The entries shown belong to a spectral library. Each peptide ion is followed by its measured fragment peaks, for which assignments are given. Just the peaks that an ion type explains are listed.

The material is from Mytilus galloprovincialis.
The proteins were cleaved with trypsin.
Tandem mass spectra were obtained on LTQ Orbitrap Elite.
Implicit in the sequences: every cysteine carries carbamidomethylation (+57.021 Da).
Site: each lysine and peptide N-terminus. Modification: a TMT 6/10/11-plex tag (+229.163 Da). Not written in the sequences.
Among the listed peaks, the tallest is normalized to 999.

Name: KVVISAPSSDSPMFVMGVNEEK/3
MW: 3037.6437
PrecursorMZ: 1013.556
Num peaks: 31
120.08 97 imm. F
185.09 78 internal PS
201.10 63 internal PM-28
229.10 161 internal PM
230.17 236 intact tag
288.14 44 internal VMG
376.17 115 internal PMF
376.27 191 y1
387.15 188 internal PSSD
505.32 147 y2
587.42 113 b1
634.36 185 y3
686.49 175 b2
748.40 536 y4
757.57 82 a3
785.56 502 b3
847.46 176 y5
898.65 523 b4
904.49 688 y6
985.68 524 b5
1028.72 119 a6
1035.54 999 y7
1038.70 82 b6-18
1056.72 752 b6
1134.59 193 y8
1281.66 204 y9
1442.85 501 b10
1501.90 86 a11
1509.75 199 y11
1511.87 182 b11-18
1529.89 267 b11
Estimated probability: 0.99